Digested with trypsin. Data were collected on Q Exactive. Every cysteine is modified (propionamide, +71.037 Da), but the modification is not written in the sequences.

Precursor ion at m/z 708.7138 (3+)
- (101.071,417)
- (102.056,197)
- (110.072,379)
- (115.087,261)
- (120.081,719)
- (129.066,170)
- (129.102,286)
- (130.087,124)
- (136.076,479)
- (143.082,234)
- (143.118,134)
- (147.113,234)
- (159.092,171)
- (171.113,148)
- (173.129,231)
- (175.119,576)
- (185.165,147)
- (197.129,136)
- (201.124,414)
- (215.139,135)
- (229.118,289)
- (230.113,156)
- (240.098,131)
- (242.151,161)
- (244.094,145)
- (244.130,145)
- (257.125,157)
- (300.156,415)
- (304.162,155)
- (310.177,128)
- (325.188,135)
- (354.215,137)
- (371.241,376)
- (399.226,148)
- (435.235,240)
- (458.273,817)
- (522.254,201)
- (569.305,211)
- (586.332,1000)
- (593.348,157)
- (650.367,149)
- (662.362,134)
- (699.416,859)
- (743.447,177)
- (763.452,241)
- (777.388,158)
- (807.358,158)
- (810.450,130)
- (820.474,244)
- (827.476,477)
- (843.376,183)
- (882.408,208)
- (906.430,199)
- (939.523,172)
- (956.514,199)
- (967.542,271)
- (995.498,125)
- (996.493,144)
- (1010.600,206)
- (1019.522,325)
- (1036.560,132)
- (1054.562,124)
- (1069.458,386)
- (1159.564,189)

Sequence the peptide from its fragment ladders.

The precursor ion (m/z 708.7138, charge 3+) has a neutral mass of 2123.120 Da.

Here is the y series, read from the C-terminus and starting from water plus a proton (19.018):
y1 175.119: +156.101 = R
y3 371.241: +196.122 = a gap that may be P + V (this step gives no order)
y4 458.273: +87.032 = S
y5 586.332: +128.059 = Q
y6 699.416: +113.084 = L/I
y7 827.476: +128.060 = Q
y8 956.514: +129.038 = E
Last y ion to whole peptide (MH+): 1167.61 = a gap (residues unknown)

b series (read from the N-terminus; start 1.007, a proton):
b2 143.082: +142.075 = a mass that would fit A + A
b3 230.113: +87.031 = S
b(n) 593.348: +363.235 = a gap (residues unknown)
b(n) 650.367: +57.019 = G
b(n) 763.452: +113.085 = L/I
b(n) 820.474: +57.022 = G
b(n) 967.542: +147.068 = F
b(n) 1054.562: +87.020 = S

Between the cleavages of b 1054.562 and y 956.514, by the precursor mass: 114.06 = N

These singly charged ions give only part of the sequence: [142.075]S[363.235]GLGFSNEQLQS[196.122]R. L stands for leucine or isoleucine, which have the same mass.

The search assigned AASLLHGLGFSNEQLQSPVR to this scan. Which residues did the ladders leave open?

142.075: AA, 142.074 by calculation
363.235: LLH, 363.227 by calculation
196.122: PV, 196.121 by calculation
Calculated mass 2123.112 Da; observed 2123.120 Da.

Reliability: near certain, 99%
Marked peaks:
- immonium Q, 101.071
- immonium E, 102.056
- immonium H, 110.072
- a2, 115.087
- immonium F, 120.081
- b2, 143.082
- int. GL-CO, 143.118
- int. GL, 171.113
- int. SL-CO, 173.129
- y1, 175.119
- int. PV, 197.129
- int. SL, 201.124
- b3, 230.113
- int. QL, 242.151
- int. NE, 244.094
- b4-H2O, 325.188
- y3-NH3, 354.215
- y3, 371.241
- y4, 458.273
- y5-NH3, 569.305
- y5, 586.332
- b6, 593.348
- b7, 650.367
- y6, 699.416
- b8, 763.452
- y7-NH3, 810.450
- b9, 820.474
- y7, 827.476
- y8, 956.514
- b10, 967.542
- b11-H2O, 1036.560
- b11, 1054.562